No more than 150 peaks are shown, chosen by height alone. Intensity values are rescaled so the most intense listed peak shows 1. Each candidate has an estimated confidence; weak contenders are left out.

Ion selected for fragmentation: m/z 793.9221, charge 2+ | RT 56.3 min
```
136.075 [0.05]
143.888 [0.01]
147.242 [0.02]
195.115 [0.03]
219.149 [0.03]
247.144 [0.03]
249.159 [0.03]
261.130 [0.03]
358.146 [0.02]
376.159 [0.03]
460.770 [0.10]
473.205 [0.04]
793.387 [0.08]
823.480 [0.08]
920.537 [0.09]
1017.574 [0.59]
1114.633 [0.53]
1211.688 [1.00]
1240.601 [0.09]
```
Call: DPYPPPPPPPPFLR
Estimated probability: 0.90
Mods: none | Formula: C79H111N17O18 | Monoisotopic mass: 1585.8293 Da | Matched intensity: 87% | Bonds covered: 5 of 13 | Taxon: Drosophila melanogaster | Precursor neutral mass: 1585.830 Da | Residues the ladder does not order: D1-Y3, P8-R14
Peak assignments:
136.075	imm. Y
358.146	b3-H2O
460.770	y8 2+
473.205	b4
823.480	y7
920.537	y8
1017.574	y9
1114.633	y10
1211.688	y11

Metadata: Sampled organism(s): Drosophila melanogaster. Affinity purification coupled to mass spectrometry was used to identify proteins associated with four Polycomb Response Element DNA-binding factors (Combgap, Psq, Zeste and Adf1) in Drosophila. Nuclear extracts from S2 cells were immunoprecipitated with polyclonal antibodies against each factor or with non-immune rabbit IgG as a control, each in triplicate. Proteolytic enzyme: trypsin. The mass spectrometer used for acquisition was Orbitrap Fusion Lumos.